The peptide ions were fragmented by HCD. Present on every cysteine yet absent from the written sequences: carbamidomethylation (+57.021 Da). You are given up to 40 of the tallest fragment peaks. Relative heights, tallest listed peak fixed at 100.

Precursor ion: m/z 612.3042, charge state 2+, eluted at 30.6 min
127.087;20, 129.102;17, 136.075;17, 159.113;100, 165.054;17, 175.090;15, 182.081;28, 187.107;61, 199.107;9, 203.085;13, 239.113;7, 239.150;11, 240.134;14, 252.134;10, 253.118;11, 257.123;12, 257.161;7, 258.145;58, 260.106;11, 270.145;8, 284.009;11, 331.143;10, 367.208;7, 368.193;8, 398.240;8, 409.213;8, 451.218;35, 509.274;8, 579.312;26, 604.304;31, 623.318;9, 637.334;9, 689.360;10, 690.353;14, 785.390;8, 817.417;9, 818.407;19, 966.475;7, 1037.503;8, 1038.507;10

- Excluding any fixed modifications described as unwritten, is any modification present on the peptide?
  No.

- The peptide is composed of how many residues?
  11 residues.

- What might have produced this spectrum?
  SVAMQQKPTAY
Probability correct: 99%
Other possibilities: n/a

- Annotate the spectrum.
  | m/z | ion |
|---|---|
| 136.075 | immonium Y |
| 159.113 | a2 |
| 175.090 | AM-CO internal |
| 182.081 | y1 |
| 187.107 | b2 |
| 199.107 | PT internal |
| 203.085 | AM internal |
| 240.134 | b3-H2O |
| 252.134 | PTA-H2O internal |
| 253.118 | y2 |
| 257.123 | QQ internal |
| 257.161 | QK internal |
| 258.145 | b3 |
| 260.106 | MQ internal |
| 270.145 | PTA internal |
| 331.143 | AMQ internal |
| 398.240 | KPTA internal |
| 409.213 | y7-H2O^2 |
| 451.218 | y4 |
| 579.312 | y5 |
| 689.360 | y6-H2O |
| 817.417 | y7-H2O |
| 818.407 | y7-NH3 |
| 966.475 | y8 |
| 1037.503 | y9 |
| 1038.507 | y9 13C |

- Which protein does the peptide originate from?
  AF4/FMR2 family member 1 (AFF1, P51825), residues 283 to 293.

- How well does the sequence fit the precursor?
  The mass error is -6.3 ppm, as the calculated m/z is 612.3081.

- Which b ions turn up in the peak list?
  b2 and b3.